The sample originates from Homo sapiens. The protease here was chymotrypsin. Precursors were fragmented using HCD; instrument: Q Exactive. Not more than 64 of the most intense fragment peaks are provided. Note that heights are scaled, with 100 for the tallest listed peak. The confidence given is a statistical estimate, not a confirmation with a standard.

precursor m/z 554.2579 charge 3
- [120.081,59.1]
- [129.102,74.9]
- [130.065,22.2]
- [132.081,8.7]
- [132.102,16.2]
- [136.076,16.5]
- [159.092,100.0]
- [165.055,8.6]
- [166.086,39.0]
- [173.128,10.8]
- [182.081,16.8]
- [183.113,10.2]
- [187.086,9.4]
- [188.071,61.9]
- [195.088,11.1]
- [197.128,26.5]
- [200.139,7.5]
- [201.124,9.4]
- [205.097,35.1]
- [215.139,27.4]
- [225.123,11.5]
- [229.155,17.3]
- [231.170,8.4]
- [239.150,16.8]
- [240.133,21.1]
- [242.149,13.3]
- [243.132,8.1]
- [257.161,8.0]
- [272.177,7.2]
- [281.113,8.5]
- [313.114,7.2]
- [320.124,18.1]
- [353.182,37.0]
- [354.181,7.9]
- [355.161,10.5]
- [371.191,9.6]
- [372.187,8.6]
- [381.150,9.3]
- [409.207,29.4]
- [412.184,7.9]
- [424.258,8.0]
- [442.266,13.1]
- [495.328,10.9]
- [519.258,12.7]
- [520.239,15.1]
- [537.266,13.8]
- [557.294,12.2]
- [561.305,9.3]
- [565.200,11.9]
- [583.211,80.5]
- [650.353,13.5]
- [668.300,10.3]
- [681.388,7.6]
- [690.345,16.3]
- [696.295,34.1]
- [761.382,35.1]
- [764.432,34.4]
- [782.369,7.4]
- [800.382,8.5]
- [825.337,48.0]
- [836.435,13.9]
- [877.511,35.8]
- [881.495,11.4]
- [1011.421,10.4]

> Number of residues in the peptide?
The peptide is 14 residues long.

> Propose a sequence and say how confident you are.
HGADSDIEWLQKDF
Estimated probability: 0.99
Other possibilities: nothing close

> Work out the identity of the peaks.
[(159.09, "imm. W"), (583.21, "b6"), (120.08, "imm. F"), (825.34, "b8"), (166.09, "y1"), (696.30, "b7"), (409.21, "y3"), (520.24, "y4-NH3"), (836.44, "y6"), (537.27, "y4"), (650.35, "y5"), (519.26, "y4-H2O"), (565.20, "b6-H2O"), (195.09, "b2"), (1011.42, "b9"), (668.30, "a7"), (381.15, "b4"), (372.19, "int. QKD"), (281.11, "y2")]

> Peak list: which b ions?
b2, b4, b6, b7, b8 and b9.